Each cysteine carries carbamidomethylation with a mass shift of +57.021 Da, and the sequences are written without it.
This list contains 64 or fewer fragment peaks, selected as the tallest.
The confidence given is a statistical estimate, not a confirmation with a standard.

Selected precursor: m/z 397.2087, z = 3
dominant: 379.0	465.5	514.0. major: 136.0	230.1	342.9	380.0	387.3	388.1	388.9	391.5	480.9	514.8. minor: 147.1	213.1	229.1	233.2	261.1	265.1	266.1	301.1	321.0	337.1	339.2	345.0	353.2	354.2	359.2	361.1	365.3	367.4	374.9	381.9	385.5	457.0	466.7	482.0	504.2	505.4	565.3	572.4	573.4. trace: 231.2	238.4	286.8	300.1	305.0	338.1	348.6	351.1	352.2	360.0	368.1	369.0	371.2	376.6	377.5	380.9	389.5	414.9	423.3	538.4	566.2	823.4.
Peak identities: [(147.1, "y1 +K"), (465.5, "b9^2+"), (387.3, "y7-H2O^2+"), (213.1, "b2-H2O"), (361.1, "y3 or y6^2+"), (391.5, "prec-H2O^3+")]
Candidate sequences:
* ETPAAFPDTIK, 0.55
* DNINDKLTEK, 0.10

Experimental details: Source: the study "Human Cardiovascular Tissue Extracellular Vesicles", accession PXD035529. The sample: organism: Homo sapiens; material: aortic valve tissue extracellular vesicles. Cleaved with trypsin. Mass spectrometer Orbitrap Fusion Lumos, fragmentation CID. Low-resolution MS/MS; allow 0.5 m/z on fragment masses.